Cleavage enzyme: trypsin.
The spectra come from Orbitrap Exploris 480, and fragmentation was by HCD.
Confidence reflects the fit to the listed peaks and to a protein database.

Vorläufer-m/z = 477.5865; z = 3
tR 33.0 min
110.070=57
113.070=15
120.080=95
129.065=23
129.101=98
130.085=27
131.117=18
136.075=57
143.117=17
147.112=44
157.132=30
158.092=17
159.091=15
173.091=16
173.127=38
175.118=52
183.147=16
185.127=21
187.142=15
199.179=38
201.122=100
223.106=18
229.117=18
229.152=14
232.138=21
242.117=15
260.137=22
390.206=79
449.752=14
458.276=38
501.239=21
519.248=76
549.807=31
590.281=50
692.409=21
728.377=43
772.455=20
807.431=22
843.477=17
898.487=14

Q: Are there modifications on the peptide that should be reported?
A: No, none to report.

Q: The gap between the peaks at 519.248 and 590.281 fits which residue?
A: The peaks are 71.033 apart, matching alanine (A) with residue mass 71.037.

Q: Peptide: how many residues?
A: The peptide has 13 residues.

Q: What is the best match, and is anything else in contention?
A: DLKIEELAEGTGR
Est. probability: 99%
Close rivals: none found

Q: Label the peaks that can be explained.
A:
- 158.092: y1-NH3
- 175.118: y1
- 201.122: a2
- 229.117: b2
- 232.138: y2
- 390.206: y4
- 501.239: y5-H2O
- 519.248: y5
- 590.281: y6
- 728.377: b6

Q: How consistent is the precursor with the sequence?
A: m/z calculated: 477.5877. Resulting error: -2.5 ppm.

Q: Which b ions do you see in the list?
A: b2 and b6.